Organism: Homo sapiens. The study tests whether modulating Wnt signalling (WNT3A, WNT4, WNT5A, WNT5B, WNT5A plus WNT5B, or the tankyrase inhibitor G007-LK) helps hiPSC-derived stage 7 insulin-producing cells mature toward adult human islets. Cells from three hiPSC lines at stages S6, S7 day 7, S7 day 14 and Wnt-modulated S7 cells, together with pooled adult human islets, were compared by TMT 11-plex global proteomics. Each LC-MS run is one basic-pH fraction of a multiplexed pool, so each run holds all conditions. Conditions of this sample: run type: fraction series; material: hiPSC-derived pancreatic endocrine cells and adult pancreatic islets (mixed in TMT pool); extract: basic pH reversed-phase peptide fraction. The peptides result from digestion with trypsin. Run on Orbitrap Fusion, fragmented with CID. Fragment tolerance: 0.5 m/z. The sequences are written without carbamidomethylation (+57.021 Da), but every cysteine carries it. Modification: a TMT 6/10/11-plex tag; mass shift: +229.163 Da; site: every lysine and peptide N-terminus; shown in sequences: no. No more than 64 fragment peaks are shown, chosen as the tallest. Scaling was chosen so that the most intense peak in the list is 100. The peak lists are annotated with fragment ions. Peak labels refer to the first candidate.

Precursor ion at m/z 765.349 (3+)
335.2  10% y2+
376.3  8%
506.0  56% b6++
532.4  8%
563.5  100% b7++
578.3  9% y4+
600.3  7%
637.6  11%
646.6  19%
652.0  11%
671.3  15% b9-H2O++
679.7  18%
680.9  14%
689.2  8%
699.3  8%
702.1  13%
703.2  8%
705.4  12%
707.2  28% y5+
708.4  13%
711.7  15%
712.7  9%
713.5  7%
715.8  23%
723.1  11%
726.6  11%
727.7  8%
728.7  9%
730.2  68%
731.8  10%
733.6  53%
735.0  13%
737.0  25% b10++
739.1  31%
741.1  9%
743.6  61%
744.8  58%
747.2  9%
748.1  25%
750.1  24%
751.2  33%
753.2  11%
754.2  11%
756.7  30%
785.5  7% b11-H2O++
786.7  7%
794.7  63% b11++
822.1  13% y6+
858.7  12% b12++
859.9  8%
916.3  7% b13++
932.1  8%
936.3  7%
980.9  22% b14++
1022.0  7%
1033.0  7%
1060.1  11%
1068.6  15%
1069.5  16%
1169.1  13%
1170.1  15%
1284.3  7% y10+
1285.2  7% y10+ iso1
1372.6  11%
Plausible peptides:
1) FRYAQDDFSLDENECR [0.99]
Chemical formula: C95[13C]4H145N26[15N]O34S; Calculated monoisotopic mass: 2293.0273 Da; Explained intensity: 32%; Cleavages seen: 7 of 15; Organism: Homo sapiens; Stretches of unproven order: F1-D6, F8-L10, C15-R16